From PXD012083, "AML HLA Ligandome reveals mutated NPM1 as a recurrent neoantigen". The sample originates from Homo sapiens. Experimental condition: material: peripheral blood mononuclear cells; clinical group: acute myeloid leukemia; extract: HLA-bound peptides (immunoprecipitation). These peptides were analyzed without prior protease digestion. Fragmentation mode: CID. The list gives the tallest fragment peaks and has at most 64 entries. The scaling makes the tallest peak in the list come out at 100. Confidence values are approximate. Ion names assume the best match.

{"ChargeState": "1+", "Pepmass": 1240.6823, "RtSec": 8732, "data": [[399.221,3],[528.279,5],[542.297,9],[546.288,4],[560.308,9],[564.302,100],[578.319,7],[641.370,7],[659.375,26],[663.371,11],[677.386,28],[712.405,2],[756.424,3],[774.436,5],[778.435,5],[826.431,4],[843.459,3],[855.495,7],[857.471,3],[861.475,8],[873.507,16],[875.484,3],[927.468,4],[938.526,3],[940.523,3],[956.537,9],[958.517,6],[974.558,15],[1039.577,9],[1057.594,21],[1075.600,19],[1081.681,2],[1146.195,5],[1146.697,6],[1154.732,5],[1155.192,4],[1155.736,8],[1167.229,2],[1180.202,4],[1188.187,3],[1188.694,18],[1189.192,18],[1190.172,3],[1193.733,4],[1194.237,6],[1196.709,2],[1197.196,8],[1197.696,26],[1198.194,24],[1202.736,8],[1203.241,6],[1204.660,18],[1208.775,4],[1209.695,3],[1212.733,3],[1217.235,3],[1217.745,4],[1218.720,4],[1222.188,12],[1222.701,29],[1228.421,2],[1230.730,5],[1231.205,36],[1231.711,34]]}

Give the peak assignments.
564.302 -> y5, 677.386 -> b6, 659.375 -> b6-H2O, 1057.594 -> b10-H2O, 1075.600 -> b10, 873.507 -> b8, 974.558 -> b9, 663.371 -> y6, 956.537 -> b9-H2O, 560.308 -> b5-H2O, 855.495 -> b8-H2O, 578.319 -> b5, 774.436 -> b7, 546.288 -> y5-H2O, 826.431 -> y7, 927.468 -> y8, 756.424 -> b7-H2O, 399.221 -> int(PVTT)

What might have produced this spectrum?
TLVTYVPVTTF [confident, 99%]

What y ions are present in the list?
y5, y6, y7 and y8.

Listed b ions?
b5, b6, b7, b8, b9 and b10.